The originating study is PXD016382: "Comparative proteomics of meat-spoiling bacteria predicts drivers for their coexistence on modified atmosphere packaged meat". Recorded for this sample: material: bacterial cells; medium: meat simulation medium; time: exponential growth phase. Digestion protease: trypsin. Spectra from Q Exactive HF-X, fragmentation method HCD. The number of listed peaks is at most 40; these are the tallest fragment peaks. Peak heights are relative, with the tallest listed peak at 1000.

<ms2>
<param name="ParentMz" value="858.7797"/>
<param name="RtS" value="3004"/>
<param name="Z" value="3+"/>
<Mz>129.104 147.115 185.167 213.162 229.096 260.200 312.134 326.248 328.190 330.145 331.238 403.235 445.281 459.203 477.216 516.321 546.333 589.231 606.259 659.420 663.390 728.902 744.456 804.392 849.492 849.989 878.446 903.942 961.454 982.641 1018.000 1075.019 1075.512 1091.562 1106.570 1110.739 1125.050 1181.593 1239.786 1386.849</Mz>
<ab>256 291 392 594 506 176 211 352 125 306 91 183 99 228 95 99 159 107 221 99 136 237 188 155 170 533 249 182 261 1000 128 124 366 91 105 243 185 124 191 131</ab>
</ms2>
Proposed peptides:
* VLLVDIDAQGN(deam)ATSGSGVDKSELER (prob. 0.70)
Neutral mass: 2573.317 Da
Peak annotations: 185.17 a(2)+; 213.16 b(2)+; 326.25 b(3)+; 328.19 int. LVD; 804.39 y(16)++; 903.94 y(18)++; 961.45 y(19)++; 1018.00 y(20)++; 1075.51 y(21)++; 1125.05 y(22)++; 1181.59 y(23)++